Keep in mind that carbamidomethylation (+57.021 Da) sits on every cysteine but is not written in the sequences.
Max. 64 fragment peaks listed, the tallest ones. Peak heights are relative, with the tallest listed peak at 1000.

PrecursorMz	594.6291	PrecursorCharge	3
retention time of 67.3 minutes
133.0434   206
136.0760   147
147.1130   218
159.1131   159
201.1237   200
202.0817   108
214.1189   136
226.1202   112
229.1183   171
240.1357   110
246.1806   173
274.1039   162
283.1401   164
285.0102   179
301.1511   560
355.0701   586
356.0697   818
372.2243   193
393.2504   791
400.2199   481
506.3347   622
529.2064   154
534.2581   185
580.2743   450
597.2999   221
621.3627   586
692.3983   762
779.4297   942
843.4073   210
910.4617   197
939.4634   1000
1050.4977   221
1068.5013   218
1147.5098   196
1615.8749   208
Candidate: VSNVAGSVECSADLFVK, probability 0.99
Modified residues: only the fixed ones
Elemental formula: C76H124N20O27S
Theoretical neutral mass: 1780.8666 Da
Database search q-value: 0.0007
Protein: Titin (Ttn, A2ASS6)
Position in protein: 5168-5184
Taxon: Mus musculus
Peak identities: 133.0434: Imm-C(cam), 147.1130: y1, 159.1131: a2, 201.1237: int VE-CO, 202.0817: int SN, 214.1189: int NV, 229.1183: int VE, 246.1806: y2, 274.1039: int SAD, 283.1401: b3-H2O, 301.1511: b3, 372.2243: a4, 393.2504: y3, 400.2199: b4, 506.3347: y4, 597.2999: b7-H2O, 621.3627: y5, 692.3983: y6, 779.4297: y7, 939.4634: y8, 1050.4977: y9-H2O, 1068.5013: y9

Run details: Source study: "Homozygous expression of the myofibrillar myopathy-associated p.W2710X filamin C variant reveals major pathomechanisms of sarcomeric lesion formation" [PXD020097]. The sample material stems from Mus musculus. Conditions of this sample: material: soleus muscle fiber sarcoplasm, laser-microdissected; extract: tryptic digest. Cleavage enzyme: trypsin. Spectrometer: Q Exactive.